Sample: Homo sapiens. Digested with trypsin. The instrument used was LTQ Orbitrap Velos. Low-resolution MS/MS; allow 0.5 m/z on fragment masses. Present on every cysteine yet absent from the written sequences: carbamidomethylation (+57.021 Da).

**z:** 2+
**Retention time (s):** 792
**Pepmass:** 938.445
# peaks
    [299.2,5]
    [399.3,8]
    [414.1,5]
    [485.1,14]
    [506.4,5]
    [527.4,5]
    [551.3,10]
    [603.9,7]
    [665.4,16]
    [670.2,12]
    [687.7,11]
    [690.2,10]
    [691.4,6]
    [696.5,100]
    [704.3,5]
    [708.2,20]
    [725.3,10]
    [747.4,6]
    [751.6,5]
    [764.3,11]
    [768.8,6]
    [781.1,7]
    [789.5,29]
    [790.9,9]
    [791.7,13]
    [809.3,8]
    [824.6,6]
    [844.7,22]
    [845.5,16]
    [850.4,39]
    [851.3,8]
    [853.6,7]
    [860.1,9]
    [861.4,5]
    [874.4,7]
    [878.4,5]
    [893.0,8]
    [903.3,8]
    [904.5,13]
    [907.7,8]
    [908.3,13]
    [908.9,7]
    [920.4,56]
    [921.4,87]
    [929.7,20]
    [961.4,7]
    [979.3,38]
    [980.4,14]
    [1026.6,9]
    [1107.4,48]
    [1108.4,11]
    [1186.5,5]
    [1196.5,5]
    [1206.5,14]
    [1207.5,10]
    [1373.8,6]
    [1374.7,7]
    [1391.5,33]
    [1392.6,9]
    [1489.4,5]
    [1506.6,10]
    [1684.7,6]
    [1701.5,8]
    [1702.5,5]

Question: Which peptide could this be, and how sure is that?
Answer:
  AVQADGQVKECYQSHR, probability 99%

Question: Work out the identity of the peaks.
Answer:
399.3  y3 +SHR
527.4  y4 +Q
690.2  y5 +Y
850.4  y6 +C
979.3  y7 +E
1107.4  y8 +K
1206.5  y9 +V
603.9  y9(2+)
1391.5  y11 +GQ
696.5  y11(2+)
1506.6  y12 +D
789.5  y13(2+) +A
903.3  y15(2+) +VQ
299.2  b3 +AVQ
485.1  b5 +AD
670.2  b7 +GQ
1026.6  b10 +VKE
1186.5  b11 +C
1701.5  b15
961.4  y7-18
1684.7  b15-17
929.7  p-18(2+)
851.3  y6+i
980.4  y7+i
1108.4  y8+i
1207.5  y9+i
1392.6  y11+i
1702.5  b15+i

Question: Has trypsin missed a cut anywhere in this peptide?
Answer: 1, namely after K9.

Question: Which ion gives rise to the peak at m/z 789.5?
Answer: You are looking at y13(2+) at m/z 789.5, which corresponds to the last 13 residues (ADGQVKECYQSHR), charge 2+.